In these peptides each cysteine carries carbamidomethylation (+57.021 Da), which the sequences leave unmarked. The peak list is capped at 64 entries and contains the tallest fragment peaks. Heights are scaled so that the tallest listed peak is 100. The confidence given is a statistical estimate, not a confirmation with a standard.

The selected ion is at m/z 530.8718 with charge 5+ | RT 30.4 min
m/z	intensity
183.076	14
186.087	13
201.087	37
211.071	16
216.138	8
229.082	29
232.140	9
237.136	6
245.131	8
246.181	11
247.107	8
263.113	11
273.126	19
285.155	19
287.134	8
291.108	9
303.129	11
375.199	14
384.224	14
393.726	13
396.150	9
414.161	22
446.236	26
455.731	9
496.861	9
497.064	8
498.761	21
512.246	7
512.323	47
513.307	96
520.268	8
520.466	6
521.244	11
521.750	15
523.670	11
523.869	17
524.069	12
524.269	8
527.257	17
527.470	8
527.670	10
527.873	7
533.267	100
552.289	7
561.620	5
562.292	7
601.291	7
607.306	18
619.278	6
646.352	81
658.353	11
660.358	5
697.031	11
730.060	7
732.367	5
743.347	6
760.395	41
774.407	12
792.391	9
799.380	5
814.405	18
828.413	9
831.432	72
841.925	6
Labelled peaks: nothing assigned
Best candidate: unknown

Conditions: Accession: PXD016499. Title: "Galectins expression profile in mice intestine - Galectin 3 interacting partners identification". The sample is from Mus musculus. Sample details: strain: C57BL/6; material: jejunum enterocytes. Proteins were cut into peptides with trypsin. Spectra were acquired by HCD fragmentation.